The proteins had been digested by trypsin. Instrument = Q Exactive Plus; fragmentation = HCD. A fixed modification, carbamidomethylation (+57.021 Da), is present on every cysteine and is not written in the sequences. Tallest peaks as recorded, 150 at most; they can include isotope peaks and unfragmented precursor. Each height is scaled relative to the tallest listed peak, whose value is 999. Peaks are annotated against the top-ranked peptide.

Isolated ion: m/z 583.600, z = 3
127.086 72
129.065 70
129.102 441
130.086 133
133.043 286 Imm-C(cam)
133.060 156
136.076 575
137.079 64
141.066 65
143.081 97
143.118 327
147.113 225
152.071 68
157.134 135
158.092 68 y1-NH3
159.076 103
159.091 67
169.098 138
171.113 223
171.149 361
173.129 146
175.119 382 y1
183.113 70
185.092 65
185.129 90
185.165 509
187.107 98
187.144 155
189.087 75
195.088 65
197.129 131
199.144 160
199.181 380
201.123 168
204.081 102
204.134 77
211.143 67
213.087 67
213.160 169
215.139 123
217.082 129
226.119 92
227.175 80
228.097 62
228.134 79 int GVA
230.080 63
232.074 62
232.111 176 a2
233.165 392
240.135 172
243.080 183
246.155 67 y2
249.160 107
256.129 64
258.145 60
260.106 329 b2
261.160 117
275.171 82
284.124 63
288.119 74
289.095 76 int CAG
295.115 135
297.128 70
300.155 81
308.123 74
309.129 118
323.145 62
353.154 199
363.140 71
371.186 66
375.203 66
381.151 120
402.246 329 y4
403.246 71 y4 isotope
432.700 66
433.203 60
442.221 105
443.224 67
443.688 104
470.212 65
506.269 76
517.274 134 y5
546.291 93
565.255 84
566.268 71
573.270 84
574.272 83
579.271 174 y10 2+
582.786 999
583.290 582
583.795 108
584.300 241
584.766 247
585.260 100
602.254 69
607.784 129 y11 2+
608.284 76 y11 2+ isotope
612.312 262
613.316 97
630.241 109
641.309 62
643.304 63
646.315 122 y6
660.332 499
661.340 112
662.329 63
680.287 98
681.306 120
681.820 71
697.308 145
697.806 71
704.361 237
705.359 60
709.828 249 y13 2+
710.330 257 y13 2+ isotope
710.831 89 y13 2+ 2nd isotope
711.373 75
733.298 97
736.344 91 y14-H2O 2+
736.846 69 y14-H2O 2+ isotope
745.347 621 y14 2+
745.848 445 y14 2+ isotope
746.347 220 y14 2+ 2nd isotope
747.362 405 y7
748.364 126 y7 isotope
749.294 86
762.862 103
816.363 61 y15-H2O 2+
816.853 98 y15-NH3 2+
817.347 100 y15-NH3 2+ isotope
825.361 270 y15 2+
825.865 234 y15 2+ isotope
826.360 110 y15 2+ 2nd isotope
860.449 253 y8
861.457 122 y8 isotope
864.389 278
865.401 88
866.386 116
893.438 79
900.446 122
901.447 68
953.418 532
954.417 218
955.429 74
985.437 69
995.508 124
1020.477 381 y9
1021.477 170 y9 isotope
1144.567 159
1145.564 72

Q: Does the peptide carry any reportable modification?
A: Negative.

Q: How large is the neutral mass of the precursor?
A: The expression (m/z − 1.00728) × 3 evaluates to 1747.778 Da.

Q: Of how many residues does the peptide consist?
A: The peptide is 16 residues long.

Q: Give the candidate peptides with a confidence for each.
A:
- VCAGFGHCITEDGVAR - high, 99%

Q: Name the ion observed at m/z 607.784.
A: The peak at m/z 607.784 is y11 2+: the last 11 residues (GHCITEDGVAR), charge 2+.